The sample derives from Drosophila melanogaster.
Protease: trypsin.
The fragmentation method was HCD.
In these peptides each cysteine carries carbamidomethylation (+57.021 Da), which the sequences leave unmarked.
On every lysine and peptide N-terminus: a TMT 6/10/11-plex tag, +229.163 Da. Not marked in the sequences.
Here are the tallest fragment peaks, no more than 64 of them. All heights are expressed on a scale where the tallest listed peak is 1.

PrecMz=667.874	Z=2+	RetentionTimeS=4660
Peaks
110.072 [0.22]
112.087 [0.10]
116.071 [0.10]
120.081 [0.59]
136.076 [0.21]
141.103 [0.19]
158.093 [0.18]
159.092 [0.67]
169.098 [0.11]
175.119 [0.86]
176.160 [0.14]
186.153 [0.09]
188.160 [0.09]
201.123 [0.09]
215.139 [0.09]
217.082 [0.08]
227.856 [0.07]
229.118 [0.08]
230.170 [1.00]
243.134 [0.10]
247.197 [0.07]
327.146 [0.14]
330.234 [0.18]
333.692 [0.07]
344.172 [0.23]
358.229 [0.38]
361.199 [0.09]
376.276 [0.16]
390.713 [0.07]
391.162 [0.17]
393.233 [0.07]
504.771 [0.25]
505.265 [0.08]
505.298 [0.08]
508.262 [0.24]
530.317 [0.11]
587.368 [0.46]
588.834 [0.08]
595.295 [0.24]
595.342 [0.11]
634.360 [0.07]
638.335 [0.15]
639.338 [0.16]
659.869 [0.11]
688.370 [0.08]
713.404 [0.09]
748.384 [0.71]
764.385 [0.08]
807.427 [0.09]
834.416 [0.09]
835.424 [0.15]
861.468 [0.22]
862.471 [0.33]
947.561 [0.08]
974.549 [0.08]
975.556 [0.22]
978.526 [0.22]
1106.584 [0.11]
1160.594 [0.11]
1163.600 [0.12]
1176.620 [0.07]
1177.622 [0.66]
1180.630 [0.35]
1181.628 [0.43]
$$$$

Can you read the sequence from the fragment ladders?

From precursor m/z 667.874 and charge 2+, the neutral mass comes to 1333.733 Da.

Starting from water plus a proton (19.018), the y series reads from the C-terminus:
y1 175.119: +156.101 = R
y2 361.199: +186.080 = W
y4 587.368: +226.169 = possibly L/I + L/I
Mass difference, last y ion to MH+: 747.37 = a gap that this step does not resolve

b series from the N-terminal end, starting value H+ (1.007):
b1 358.229: +357.222 = Q with the terminal +229.16
b2 505.298: +147.069 = F
b4 748.384: +243.086 = possibly D + Q, or E + N, or G + W
b5 861.468: +113.084 = L/I
b6 974.549: +113.081 = L/I
The gap from the last b ion to the whole peptide (MH+, less water) is 342.18, which corresponds to possibly R + W

Putting the steps together: QF[243.086 Da]LLWR. This is not a full sequence. L = Leu or Ile.

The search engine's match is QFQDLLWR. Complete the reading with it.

Gap 243.086 -> QD (243.086)
Calculated mass 1333.735 Da; observed 1333.733 Da.

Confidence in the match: 99%
Peak assignments: 230.170 -> cleaved tag; 175.119 -> y1; 748.384 -> b4; 159.092 -> immonium W; 120.081 -> immonium F; 587.368 -> y4; 358.229 -> b1; 344.172 -> y2-NH3; 861.468 -> b5; 158.093 -> y1-NH3; 330.234 -> a1; 391.162 -> int(FQD); 112.087 -> immonium R-NH3; 361.199 -> y2; 505.298 -> b2; 974.549 -> b6